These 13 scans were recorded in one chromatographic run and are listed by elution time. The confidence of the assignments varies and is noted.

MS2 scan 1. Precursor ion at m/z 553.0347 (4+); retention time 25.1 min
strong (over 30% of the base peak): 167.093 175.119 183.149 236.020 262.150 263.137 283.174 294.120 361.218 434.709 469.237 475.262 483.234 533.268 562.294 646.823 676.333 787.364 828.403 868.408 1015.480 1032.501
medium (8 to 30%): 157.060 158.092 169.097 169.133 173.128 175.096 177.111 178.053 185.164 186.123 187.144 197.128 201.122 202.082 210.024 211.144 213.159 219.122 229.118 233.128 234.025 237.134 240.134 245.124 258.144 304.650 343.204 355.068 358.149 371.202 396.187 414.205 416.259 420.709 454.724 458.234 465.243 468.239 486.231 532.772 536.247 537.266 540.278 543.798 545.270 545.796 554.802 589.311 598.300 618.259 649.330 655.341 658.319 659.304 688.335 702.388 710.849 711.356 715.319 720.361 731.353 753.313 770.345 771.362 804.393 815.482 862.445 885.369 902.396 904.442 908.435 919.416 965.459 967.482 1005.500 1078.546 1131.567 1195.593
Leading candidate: IPPYH[Carbamidomethyl]YIHVLDQNSNVSR
Confidence: very low, 35%
Runners-up: [Carbamidomethyl]-IPPYHYIHVLDQNSNVSR [very low, 35%]; something unlisted [very low, 30%]
The fragments leave the site open.
Annotated peaks, assuming the first:
- y1, 175.119
- y2, 262.150
- y3, 361.218
- y4, 475.262
- y5, 562.294
- y6, 676.333
- y7, 804.393
- y8, 919.416
- y9, 1032.501
- y10, 1131.567
- b2, 211.144
- b6, 828.403
- b8, 1078.546
- b9(2+), 589.311
- y1-NH3, 158.092
- y2-NH3, 245.124
- y3-H2O, 343.204
- y4-NH3, 458.234
- y5-NH3, 545.270
- y6-H2O, 658.319
- y6-NH3, 659.304
- y7-NH3, 787.364
- y8-NH3, 902.396
- y9-NH3, 1015.480
- a2, 183.149
- internal-HVLD, 465.243
- internal-PPYH[Carbamidomethyl]Y, 715.319
- internal-PYH[Carbamidomethyl]YI, 731.353
- internal-PYH[Carbamidomethyl]YIH, 868.408

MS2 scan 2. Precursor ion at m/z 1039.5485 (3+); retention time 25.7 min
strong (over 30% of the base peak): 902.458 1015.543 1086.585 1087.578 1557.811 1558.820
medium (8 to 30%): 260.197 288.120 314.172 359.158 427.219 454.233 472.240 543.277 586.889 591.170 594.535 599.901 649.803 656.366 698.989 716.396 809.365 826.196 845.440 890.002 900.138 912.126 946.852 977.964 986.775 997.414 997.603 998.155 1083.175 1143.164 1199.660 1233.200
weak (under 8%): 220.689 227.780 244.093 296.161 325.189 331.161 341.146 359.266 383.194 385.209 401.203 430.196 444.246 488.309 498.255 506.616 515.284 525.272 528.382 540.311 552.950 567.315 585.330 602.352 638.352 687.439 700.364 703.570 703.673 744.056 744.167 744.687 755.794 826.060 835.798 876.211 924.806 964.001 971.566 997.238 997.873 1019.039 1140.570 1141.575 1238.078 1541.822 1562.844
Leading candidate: not identified

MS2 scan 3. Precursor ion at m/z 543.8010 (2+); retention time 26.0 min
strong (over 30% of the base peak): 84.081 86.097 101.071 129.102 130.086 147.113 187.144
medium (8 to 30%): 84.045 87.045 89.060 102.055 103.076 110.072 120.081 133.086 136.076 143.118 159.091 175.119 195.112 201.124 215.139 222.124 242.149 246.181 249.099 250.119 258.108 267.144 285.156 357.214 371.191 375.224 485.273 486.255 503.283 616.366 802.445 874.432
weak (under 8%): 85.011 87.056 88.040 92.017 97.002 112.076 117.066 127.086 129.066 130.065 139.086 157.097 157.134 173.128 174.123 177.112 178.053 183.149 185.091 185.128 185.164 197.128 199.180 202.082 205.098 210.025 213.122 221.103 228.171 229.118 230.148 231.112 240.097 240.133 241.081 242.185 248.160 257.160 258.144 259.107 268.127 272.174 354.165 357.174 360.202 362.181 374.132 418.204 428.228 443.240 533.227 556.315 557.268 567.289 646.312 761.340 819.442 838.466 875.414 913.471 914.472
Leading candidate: [Formyl]-KQWLQEVK
Confidence: fairly high, 90%
Annotated peaks:
- y1, 147.113
- y2, 246.181
- y3, 375.224
- y4, 503.283
- y5, 616.366
- y6, 802.445
- b1, 157.097
- b2, 285.156
- y1-NH3, 130.086
- y2-H2O, 228.171
- y3-H2O, 357.214
- y4-H2O, 485.273
- y4-NH3, 486.255
- y7-NH3, 913.471
- b2-H2O, 267.144
- b2-NH3, 268.127
- b4-NH3, 567.289
- a1, 129.102
- a2, 257.160
- a3, 443.240
- internal-EV-CO, 201.124
- internal-EV, 229.118
- internal-QE-H2O, 240.097
- internal-LQ, 242.149
- internal-QE, 258.108
- internal-QEV, 357.174
- internal-LQE, 371.191
- internal-QWL, 428.228
- internal-WLQE, 557.268
- Imm-E-H2O, 84.045
- Imm-K-NH3, 84.081
- Imm-L/I, 86.097
- Imm-Q, 101.071
- Imm-E, 102.055
- Imm-W, 159.091
- y7-NH3 isotope, 914.472

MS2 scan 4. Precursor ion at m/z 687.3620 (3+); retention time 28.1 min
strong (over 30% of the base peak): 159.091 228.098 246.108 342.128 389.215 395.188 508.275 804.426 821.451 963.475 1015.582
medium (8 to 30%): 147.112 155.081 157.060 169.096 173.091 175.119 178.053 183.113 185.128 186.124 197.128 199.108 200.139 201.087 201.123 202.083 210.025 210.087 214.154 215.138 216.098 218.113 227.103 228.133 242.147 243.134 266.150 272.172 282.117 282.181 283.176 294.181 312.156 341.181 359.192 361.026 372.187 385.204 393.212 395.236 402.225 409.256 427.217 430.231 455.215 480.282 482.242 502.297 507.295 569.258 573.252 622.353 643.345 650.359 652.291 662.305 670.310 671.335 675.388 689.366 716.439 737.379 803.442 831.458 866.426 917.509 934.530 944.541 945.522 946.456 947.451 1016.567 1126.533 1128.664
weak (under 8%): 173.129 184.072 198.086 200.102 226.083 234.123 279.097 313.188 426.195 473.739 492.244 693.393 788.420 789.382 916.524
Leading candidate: QLK[Carbamidomethyl]PPAELYPEDINTFK
Confidence: low, 60%
Runners-up: [Carbamidomethyl]-QLKPPAELYPEDINTFK [very low, 10%]; something unlisted [very low, 30%]
The fragments leave the site open.
Annotated peaks, assuming the first:
- y1, 147.112
- y2, 294.181
- y5, 622.353
- y6, 737.379
- y7, 866.426
- y8, 963.475
- y8(2+), 482.242
- y9, 1126.533
- b2, 242.147
- b7, 821.451
- b8, 934.530
- y4-NH3, 492.244
- y8-NH3, 946.456
- b3-H2O, 409.256
- b4-NH3, 507.295
- b6-NH3, 675.388
- b7-H2O, 803.442
- b7-NH3, 804.426
- b7-H2O(2+), 402.225
- b8-H2O, 916.524
- b8-NH3, 917.509
- a2, 214.154
- internal-PPA, 266.150
- internal-PED, 342.128
- internal-PPAE, 395.188
- internal-PEDI, 455.215
- internal-PPAEL, 508.275
- internal-PEDIN, 569.258
- internal-PPAELY, 671.335

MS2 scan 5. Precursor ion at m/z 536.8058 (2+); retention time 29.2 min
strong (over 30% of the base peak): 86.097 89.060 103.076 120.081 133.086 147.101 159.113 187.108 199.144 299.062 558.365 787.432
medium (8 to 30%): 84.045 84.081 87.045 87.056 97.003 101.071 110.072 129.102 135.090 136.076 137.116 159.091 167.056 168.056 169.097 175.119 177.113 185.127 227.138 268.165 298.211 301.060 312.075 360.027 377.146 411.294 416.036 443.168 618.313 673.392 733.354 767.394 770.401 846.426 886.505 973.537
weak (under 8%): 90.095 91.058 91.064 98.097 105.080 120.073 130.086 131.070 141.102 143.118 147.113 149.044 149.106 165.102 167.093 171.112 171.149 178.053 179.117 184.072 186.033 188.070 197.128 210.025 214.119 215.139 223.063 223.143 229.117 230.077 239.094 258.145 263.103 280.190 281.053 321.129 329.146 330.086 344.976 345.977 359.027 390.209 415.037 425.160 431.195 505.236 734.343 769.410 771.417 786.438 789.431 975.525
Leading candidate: VSVNDFIIR[Label:13C(6)15N(4)]
Confidence: high, 99%
Annotated peaks:
- y1, 185.127
- y2, 298.211
- y3, 411.294
- y4, 558.365
- y5, 673.392
- y6, 787.432
- y7, 886.505
- y8, 973.537
- b2, 187.108
- y6-NH3, 770.401
- b2-H2O, 169.097
- b3-H2O, 268.165
- a2, 159.113
- internal-VND, 329.146
- internal-NDF, 377.146
- Imm-L/I, 86.097
- Imm-N, 87.056
- Imm-F, 120.081

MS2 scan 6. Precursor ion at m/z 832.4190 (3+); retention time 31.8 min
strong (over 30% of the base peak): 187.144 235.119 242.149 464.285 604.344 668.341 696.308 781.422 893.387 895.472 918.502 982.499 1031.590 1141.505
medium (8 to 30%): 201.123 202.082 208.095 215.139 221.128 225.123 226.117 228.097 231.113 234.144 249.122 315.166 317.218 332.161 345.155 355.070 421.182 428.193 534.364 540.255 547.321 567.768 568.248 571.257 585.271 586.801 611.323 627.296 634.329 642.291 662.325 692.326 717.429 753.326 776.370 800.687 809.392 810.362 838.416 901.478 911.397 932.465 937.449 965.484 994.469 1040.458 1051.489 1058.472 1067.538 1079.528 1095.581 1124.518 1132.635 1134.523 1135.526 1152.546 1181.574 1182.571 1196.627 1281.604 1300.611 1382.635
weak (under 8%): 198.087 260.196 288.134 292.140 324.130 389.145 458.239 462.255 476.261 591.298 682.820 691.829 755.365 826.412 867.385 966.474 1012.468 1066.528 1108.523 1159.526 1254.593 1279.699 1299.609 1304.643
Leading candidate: LQPHE[Carbamidomethyl]FQGGTFTISNLGM[Oxidation]FGIK
Confidence: medium, 65%
Runners-up: LQPH[Carbamidomethyl]EFQGGTFTISNLGM[Oxidation]FGIK [very low, 10%]; something unlisted [very low, 25%]
The fragments leave the site open.
Annotated peaks, assuming the first:
- y2, 260.196
- y3, 317.218
- y4, 464.285
- y5, 611.323
- y6, 668.341
- y7, 781.422
- y8, 895.472
- y9, 982.499
- y10, 1095.581
- y11, 1196.627
- b2, 242.149
- b4, 476.261
- b5, 662.325
- b6, 809.392
- b7, 937.449
- b8, 994.469
- b9, 1051.489
- b10, 1152.546
- b11, 1299.609
- y5-CH4SO, 547.321
- y6-CH4SO, 604.344
- y7-CH4SO, 717.429
- y9-CH4SO, 918.502
- y10-CH4SO, 1031.590
- y11-CH4SO, 1132.635
- y12-CH4SO, 1279.699
- y21-H2O(2+), 1182.571
- b2-NH3, 225.123
- b10-H2O, 1134.523
- b10-H2O(2+), 567.768
- b11-H2O, 1281.604
- b12-H2O, 1382.635
- b12-H2O(2+), 691.829
- a5, 634.329
- a8, 966.474
- parent-H2O(3+), 826.412
- internal-TI-CO, 187.144
- internal-IS, 201.123
- internal-SN, 202.082
- internal-TI, 215.139
- internal-TF-CO, 221.128
- internal-QP, 226.117
- internal-TF-H2O, 231.113
- internal-PH, 235.119
- internal-TF, 249.122
- internal-ISN, 315.166
- internal-HE[Carbamidomethyl], 324.130
- internal-PHE[Carbamidomethyl], 421.182
- internal-PHE[Carbamidomethyl]F, 568.248
- internal-PHE[Carbamidomethyl]FQ, 696.308
- internal-PHE[Carbamidomethyl]FQG, 753.326
- b12-H2O(2+) isotope, 692.326
- b10-H2O isotope, 1135.526
- b11 isotope, 1300.611

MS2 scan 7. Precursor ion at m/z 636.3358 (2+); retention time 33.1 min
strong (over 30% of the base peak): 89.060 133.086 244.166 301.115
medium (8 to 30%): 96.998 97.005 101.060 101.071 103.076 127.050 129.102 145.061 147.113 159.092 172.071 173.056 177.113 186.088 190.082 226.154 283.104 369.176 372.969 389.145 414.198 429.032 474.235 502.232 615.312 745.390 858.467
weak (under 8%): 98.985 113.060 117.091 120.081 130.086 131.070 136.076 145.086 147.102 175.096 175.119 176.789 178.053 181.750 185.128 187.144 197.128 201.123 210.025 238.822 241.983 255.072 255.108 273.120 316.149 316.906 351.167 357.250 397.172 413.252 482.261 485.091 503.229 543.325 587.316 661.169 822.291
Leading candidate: N[Deamidated]GQLISDWIPK
Confidence: fairly high, 95%
Annotated peaks:
- y1, 147.113
- y2, 244.166
- y3, 357.250
- y4, 543.325
- y6, 745.390
- y7, 858.467
- b2, 173.056
- b3, 301.115
- b4, 414.198
- y1-H2O, 129.102
- y1-NH3, 130.086
- y2-H2O, 226.154
- b3-H2O, 283.104
- b4-NH3, 397.172
- a2, 145.061
- a3, 273.120
- internal-ISD, 316.149
- internal-SDW, 389.145
- internal-ISDW, 502.232
- Imm-Q, 101.071
- Imm-W, 159.092

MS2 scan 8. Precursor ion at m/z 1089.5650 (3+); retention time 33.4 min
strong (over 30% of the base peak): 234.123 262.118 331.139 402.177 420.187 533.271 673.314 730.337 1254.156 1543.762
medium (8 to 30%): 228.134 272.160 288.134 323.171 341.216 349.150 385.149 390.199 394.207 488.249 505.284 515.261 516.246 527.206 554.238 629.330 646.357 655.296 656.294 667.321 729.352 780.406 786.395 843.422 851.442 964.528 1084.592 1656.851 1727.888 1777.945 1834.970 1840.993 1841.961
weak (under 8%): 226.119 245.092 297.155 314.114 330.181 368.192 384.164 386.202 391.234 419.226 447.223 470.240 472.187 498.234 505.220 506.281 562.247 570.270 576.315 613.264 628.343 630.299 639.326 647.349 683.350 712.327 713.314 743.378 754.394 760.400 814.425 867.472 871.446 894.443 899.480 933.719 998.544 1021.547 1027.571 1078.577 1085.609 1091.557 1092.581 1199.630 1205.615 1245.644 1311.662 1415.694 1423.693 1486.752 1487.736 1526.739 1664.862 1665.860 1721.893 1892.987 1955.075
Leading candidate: NFSAIINPPQAC[Carbamidomethyl]ILAIGASED[Carbamidomethyl]KLIPADNEK
Confidence: very low, 30%
Runners-up: NFSAIINPPQAC[Carbamidomethyl]ILAIGASEDKLIPAD[Carbamidomethyl]NEK [very low, 20%]; NFSAIINPPQAC[Carbamidomethyl]ILAIGASEDK[Carbamidomethyl]LIPADNEK [very low, 15%]; NFSAIINPPQAC[Carbamidomethyl]ILAIGASEDKLIPADNE[Carbamidomethyl]K [very low, 5%]; something unlisted [very low, 30%]
The fragments leave the site open.
Annotated peaks, assuming the first:
- y3, 390.199
- y4, 505.220
- y6, 673.314
- y7, 786.395
- y8, 899.480
- y9, 1027.571
- y10, 1199.630
- y12, 1415.694
- y13, 1486.752
- y14, 1543.762
- y15, 1656.851
- y16, 1727.888
- y22(2+), 1205.615
- y23(2+), 1254.156
- b2, 262.118
- b3, 349.150
- b4, 420.187
- b5, 533.271
- b6, 646.357
- b7, 760.400
- y6-H2O, 655.296
- y6-NH3, 656.294
- y9-H2O(2+), 505.284
- y14-NH3, 1526.739
- y23-NH3(2+), 1245.644
- b2-NH3, 245.092
- b3-H2O, 331.139
- b4-H2O, 402.177
- b5-H2O, 515.261
- b5-NH3, 516.246
- b6-H2O, 628.343
- b6-NH3, 629.330
- b7-NH3, 743.378
- b18-NH3, 1834.970
- b28-NH3(2+), 1487.736
- a2, 234.123
- internal-PQ, 226.119
- internal-IN, 228.134
- internal-SAI, 272.160
- internal-PQA, 297.155
- internal-PPQ, 323.171
- internal-IIN, 341.216
- internal-PPQA, 394.207
- internal-FSAI, 419.226
- internal-PADNE, 527.206
- internal-PPQAC[Carbamidomethyl], 554.238
- internal-PQAC[Carbamidomethyl]I, 570.270
- internal-PPQAC[Carbamidomethyl]I, 667.321
- internal-PQAC[Carbamidomethyl]IL, 683.350

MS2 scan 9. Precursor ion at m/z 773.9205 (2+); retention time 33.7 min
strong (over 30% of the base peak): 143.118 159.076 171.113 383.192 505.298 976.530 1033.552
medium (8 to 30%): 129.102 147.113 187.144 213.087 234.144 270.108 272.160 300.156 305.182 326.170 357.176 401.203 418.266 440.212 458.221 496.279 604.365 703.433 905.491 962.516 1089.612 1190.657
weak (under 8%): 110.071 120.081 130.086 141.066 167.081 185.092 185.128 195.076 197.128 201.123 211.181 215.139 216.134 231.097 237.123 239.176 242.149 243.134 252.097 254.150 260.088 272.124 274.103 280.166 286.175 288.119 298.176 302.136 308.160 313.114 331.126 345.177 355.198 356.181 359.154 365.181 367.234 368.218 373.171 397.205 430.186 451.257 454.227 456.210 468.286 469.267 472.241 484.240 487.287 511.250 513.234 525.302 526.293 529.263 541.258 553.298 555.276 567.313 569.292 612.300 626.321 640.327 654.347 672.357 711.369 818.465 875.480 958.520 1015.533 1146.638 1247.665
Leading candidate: GLETIASD[Carbamidomethyl]VVSLASK
Confidence: medium, 70%
Runners-up: GLE[Carbamidomethyl]TIASDVVSLASK [very low, 5%]; something unlisted [very low, 25%]
The fragments leave the site open.
Annotated peaks, assuming the first:
- y1, 147.113
- y2, 234.144
- y3, 305.182
- y4, 418.266
- y5, 505.298
- y6, 604.365
- y7, 703.433
- y8, 875.480
- y9, 962.516
- y10, 1033.552
- y11, 1146.638
- b2, 171.113
- b3, 300.156
- b4, 401.203
- b7, 672.357
- y1-H2O, 129.102
- y1-NH3, 130.086
- y2-H2O, 216.134
- y5-H2O, 487.287
- y10-H2O, 1015.533
- b4-H2O, 383.192
- b5-H2O, 496.279
- b6-H2O, 567.313
- b7-H2O, 654.347
- a2, 143.118
- a3, 272.160
- internal-AS-H2O, 141.066
- internal-AS, 159.076
- internal-IA, 185.128
- internal-TI-CO, 187.144
- internal-TI-H2O, 197.128
- internal-SL, 201.123
- internal-ET-H2O, 213.087
- internal-TI, 215.139
- internal-ET, 231.097
- internal-LE, 243.134
- internal-SD[Carbamidomethyl], 260.088
- internal-D[Carbamidomethyl]V, 272.124
- internal-TIA, 286.175
- internal-ASD[Carbamidomethyl]-H2O, 313.114
- internal-ASD[Carbamidomethyl], 331.126
- internal-SD[Carbamidomethyl]V, 359.154
- internal-SD[Carbamidomethyl]VV, 458.221

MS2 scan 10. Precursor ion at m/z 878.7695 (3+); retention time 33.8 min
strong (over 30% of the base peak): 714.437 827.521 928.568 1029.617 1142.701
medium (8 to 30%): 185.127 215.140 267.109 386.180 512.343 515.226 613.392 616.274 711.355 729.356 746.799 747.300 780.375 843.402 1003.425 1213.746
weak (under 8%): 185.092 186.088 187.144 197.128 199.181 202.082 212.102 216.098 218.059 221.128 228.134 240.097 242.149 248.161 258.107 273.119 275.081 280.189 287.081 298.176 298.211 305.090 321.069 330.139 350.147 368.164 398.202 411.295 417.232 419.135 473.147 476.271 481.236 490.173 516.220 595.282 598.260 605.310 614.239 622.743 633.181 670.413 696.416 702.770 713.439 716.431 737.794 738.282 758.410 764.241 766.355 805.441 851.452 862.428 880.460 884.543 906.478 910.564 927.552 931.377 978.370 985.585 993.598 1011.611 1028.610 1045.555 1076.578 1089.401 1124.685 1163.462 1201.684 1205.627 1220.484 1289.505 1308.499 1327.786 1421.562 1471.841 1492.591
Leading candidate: TFHETLNC[Carbamidomethyl]C[Carbamidomethyl]GSNALTTLTTTILR[Label:13C(6)15N(4)]
Confidence: high, 99%
Annotated peaks:
- y1, 185.127
- y2, 298.211
- y3, 411.295
- y4, 512.343
- y5, 613.392
- y6, 714.437
- y7, 827.521
- y8, 928.568
- y9, 1029.617
- y10, 1142.701
- y11, 1213.746
- y12, 1327.786
- y14, 1471.841
- b3, 386.180
- b4, 515.226
- b5, 616.274
- b6, 729.356
- b7, 843.402
- b8, 1003.425
- b9, 1163.462
- b10, 1220.484
- b12, 1421.562
- b13, 1492.591
- b13(2+), 746.799
- y4-NH3(2+), 248.161
- y8-H2O, 910.564
- y9-H2O, 1011.611
- y10-H2O, 1124.685
- b5-H2O, 598.260
- b6-H2O, 711.355
- b11-H2O, 1289.505
- b12-NH3(2+), 702.770
- b13-H2O(2+), 737.794
- b13-NH3(2+), 738.282
- a2, 221.128
- internal-NA, 186.088
- internal-TL-CO, 187.144
- internal-TL-H2O, 197.128
- internal-SN, 202.082
- internal-TL, 215.140
- internal-C[Carbamidomethyl]G, 218.059
- internal-LN, 228.134
- internal-HE, 267.109
- internal-SNA, 273.119
- internal-NC[Carbamidomethyl], 275.081
- internal-C[Carbamidomethyl]GS-H2O, 287.081
- internal-C[Carbamidomethyl]GS, 305.090
- internal-C[Carbamidomethyl]C[Carbamidomethyl], 321.069
- internal-GSNA, 330.139
- internal-TTLT, 417.232
- internal-C[Carbamidomethyl]GSN, 419.135
- b13(2+) isotope, 747.300

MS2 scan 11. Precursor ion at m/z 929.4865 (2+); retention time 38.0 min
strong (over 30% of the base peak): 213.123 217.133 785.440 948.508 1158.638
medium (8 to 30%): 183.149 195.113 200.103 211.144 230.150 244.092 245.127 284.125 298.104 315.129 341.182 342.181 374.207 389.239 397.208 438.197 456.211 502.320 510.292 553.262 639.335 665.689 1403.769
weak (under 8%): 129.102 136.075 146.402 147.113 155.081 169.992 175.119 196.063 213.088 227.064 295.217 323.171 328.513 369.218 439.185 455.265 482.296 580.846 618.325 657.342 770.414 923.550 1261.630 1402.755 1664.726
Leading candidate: [Formyl]-LAQDPFPLYPGELLEK
Confidence: medium, 65%
Runners-up: something unlisted [very low, 35%]
Annotated peaks:
- y1, 147.113
- y3, 389.239
- y4, 502.320
- y7, 785.440
- y8, 948.508
- y10, 1158.638
- y12, 1402.755
- b2, 213.123
- b3, 341.182
- b4, 456.211
- b5, 553.262
- y1-H2O, 129.102
- b2-H2O, 195.113
- b3-H2O, 323.171
- b4-H2O, 438.197
- b4-NH3, 439.185
- internal-PG, 155.081
- internal-PL-CO, 183.149
- internal-AQ, 200.103
- internal-PL, 211.144
- internal-DP, 213.088
- internal-PF-CO, 217.133
- internal-QD, 244.092
- internal-PF, 245.127
- internal-PGE, 284.125
- internal-AQD, 315.129
- internal-PFP, 342.181
- internal-PLY, 374.207
- internal-PGEL, 397.208
- internal-PFPL, 455.265
- internal-PGELL, 510.292
- internal-PFPLY, 618.325
- internal-PGELLE, 639.335
- Imm-Y, 136.075

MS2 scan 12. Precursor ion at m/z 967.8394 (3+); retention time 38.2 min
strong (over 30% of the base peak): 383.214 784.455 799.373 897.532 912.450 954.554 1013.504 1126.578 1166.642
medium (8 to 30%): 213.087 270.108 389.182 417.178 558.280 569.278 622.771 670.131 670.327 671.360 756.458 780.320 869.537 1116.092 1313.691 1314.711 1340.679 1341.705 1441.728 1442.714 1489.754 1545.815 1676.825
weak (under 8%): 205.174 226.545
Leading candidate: [Carbamidomethyl]-RALC[Carbamidomethyl]LLLGPDFFTDVITIETADHAR
Confidence: medium, 65%
Runners-up: something unlisted [very low, 35%]
Annotated peaks:
- y3, 383.214
- y5, 569.278
- y6, 670.327
- y7, 799.373
- y8, 912.450
- y9, 1013.504
- y10, 1126.578
- y12, 1340.679
- y13, 1441.728
- y20(2+), 1116.092
- b4, 558.280
- b5, 671.360
- b6, 784.455
- b7, 897.532
- b8, 954.554
- b10, 1166.642
- b11, 1313.691
- b14, 1676.825
- a6, 756.458
- a7, 869.537
- internal-PD, 213.087
- internal-GPD, 270.108
- internal-GPDF, 417.178

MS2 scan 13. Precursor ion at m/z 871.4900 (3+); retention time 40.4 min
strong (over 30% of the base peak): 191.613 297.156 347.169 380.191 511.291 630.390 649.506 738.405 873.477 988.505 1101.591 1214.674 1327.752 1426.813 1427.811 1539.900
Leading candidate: FAQSLQPAQTLVLIIDGADKLVDR at M+1
Confidence: fairly high, 90%
Annotated peaks:
- y5, 630.390
- y8, 873.477
- y9, 988.505
- y10, 1101.591
- y11, 1214.674
- y12, 1327.752
- y13, 1426.813
- y14, 1539.900
- b3, 347.169
- internal-QPA, 297.156
- y13 isotope, 1427.811

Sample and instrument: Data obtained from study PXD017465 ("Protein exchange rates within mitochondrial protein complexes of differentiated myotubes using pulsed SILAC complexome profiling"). The origin of the sample is Mus musculus. Differentiated mouse C2C12 myotubes were pulse-labelled with heavy SILAC amino acids for 6 or 7 hours. Mitochondrial complexes were separated by blue native PAGE and the gel was cut into 48 slices, to measure protein exchange rates within mitochondrial complexes. Sample conditions: strain: C2C12; material: differentiated myotubes, mitochondrial fraction; treatment: pulsed SILAC heavy arginine and lysine; time: 7 hours labelling. Proteolysis: trypsin. The fragmentation method was HCD, and the measurements were made on Q Exactive.